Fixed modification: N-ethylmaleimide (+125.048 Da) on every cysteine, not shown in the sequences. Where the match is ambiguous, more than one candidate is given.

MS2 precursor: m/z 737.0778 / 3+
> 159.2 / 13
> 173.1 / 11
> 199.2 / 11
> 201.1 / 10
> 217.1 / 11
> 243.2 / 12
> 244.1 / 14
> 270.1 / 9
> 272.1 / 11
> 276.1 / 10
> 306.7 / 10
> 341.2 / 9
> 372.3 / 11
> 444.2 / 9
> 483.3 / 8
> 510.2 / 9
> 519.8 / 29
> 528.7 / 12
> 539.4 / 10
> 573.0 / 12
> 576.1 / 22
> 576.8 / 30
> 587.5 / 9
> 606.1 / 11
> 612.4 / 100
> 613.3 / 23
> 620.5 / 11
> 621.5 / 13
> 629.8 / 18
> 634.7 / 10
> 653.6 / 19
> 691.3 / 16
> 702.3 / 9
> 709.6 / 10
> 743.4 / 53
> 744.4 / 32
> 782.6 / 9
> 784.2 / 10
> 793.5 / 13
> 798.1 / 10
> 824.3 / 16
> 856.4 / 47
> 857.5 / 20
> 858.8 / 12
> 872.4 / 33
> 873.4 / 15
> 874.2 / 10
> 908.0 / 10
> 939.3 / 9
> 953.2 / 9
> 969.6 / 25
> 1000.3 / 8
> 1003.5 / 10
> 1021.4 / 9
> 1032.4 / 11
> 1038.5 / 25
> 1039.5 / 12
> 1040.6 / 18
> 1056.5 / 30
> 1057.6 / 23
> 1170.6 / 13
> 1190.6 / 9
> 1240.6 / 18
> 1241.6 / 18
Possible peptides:
1. [+42.0106]-FVHFIDAPSLALIMPIVQR 60%
Neutral mass: 2208.212 Da
Peak labels: 612.4 [y5] | 743.4 [y6] | 856.4 [y7] | 872.4 [b7] | 744.4 [y6 iso1] | 1056.5 [b9] | 519.8 [b9-H2O++] | 1038.5 [b9-H2O] | 969.6 [y8] | 613.3 [y5 iso1] | 1057.6 [b9 iso1] | 857.5 [y7 iso1] | 1040.6 [y9] | 1240.6 [b11] | 873.4 [b7 iso1] | 1039.5 [b9-H2O iso1] | 528.7 [b9++] | 372.3 [y6++] | 306.7 [y5++]

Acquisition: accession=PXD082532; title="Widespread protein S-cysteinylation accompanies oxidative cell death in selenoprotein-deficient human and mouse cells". Species listed for the study: Homo sapiens and Mus musculus. The sample: extract: in-gel tryptic digest. Enzymatic digestion was performed using trypsin. Which instrument and fragmentation? Orbitrap Fusion Lumos and HCD. MS2 resolution: low (0.5 m/z tolerance).